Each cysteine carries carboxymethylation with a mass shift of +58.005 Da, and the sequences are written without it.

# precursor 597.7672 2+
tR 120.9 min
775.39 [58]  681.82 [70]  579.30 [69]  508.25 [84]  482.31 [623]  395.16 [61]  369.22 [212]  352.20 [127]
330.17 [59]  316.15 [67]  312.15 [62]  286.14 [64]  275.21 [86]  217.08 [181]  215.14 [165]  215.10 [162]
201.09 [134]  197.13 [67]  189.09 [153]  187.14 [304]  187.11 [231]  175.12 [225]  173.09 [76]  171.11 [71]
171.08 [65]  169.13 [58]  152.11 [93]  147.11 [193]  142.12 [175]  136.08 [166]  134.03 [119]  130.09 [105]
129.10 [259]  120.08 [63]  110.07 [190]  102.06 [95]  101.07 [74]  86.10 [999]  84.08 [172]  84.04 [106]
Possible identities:
#1 SEDNLQLSCK, fair, 75%
Observed mass: 1193.520 Da
Peak assignments: 84.04 = imm. E-H2O, 84.08 = imm. K-NH3, 86.10 = imm. L/I, 101.07 = imm. Q, 102.06 = imm. E, 129.10 = y1-H2O+, 130.09 = y1-NH3+, 147.11 = y1+, 189.09 = a2+, 217.08 = b2+, 395.16 = y3+, 508.25 = y4+

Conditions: Species listed for the study: Callithrix jacchus and Mus musculus. Postsynaptic density purified by differential and sucrose gradient centrifugation; reduction, carboxymethylation, desalting, trypsin digestion; nano-LC C18 250 min gradient on Q Exactive HF-X, positive mode, top-10 data-dependent acquisition, label-free quantification. The sample: health: normal; time: adult; extract: postsynaptic density fraction. The digesting enzyme was trypsin. Precursors were fragmented using HCD; instrument: Q Exactive HF-X.